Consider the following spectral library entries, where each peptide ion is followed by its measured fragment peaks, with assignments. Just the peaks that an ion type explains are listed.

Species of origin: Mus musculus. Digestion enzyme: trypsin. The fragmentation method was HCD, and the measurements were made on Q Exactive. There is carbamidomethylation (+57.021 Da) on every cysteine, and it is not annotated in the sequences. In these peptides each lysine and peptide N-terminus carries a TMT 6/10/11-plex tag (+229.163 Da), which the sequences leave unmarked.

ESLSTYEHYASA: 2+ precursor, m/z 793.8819
<peaks>
102.06;3 "imm(E)"
110.07;100 "imm(H)"
136.08;31 "imm(Y)"
159.08;4 "y2-H2O"
177.09;5 "y2"
207.11;4 "int. YA-CO"
230.17;13 "cleaved tag"
235.11;3 "int. YA"
237.12;2 "int. TY-CO"
239.11;2 "int. EH-CO"
249.10;10 "int. EH-H2O"
265.12;1 "int. TY"
267.11;8 "int. EH"
273.13;9 "int. HY-CO"
293.11;3 "int. YE"
301.13;9 "int. HY"
331.22;4 "a1"
359.21;7 "b1"
412.16;2 "int. YEH-H2O"
430.17;3 "int. YEH"
446.25;8 "b2"
531.34;4 "a3"
559.33;10 "b3"
579.79;3 "b8-H2O^2+"
588.79;23 "b8^2+"
618.37;2 "a4"
628.35;4 "b4-H2O"
646.36;12 "b4"
670.32;1 "b9^2+"
670.82;2 "b9^2+ iso1"
719.42;3 "a5"
729.40;16 "b5-H2O"
747.41;18 "b5"
882.48;5 "a6"
892.46;8 "b6-H2O"
910.47;16 "b6"
1011.52;7 "a7"
1039.52;43 "b7"
</peaks>
Match confidence: secure